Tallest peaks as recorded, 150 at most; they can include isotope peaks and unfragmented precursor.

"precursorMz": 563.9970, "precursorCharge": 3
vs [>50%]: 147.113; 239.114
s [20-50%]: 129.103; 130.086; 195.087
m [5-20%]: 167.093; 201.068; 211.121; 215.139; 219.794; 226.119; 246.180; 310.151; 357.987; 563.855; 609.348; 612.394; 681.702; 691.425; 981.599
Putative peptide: THATAIQIGRPANIVK 90%
Theoretical neutral mass: 1688.9686 Da
Intensity explained: 65%
From protein: Threonine synthase (thrC1, A0A060HD60)
Residues: 343-358
Organism: Nitrososphaera viennensis
Residues the ladder does not order: T1-H2, T4-A12, N13-I14
Ions assigned:
  129.103 y1-18
  130.086 y1-17
  147.113 y1
  211.121 a2
  239.114 b2
  246.180 y2
  310.151 b3
  609.348 b12^2

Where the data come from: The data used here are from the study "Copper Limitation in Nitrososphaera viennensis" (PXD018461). The origin of the sample is Nitrososphaera viennensis EN76. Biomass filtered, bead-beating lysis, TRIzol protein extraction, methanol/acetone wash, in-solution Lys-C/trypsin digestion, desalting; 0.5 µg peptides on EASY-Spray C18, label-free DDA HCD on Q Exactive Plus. Conditions of this sample: strain: EN76; material: cells; treatment: copper limitation (TETA chelator); time: 13 days; extract: TRIzol protein extract. Digestion enzyme: trypsin. Mass spectrometer: Q Exactive Plus. Where isotope peaks gave a fragment's charge, it was converted to its singly charged m/z.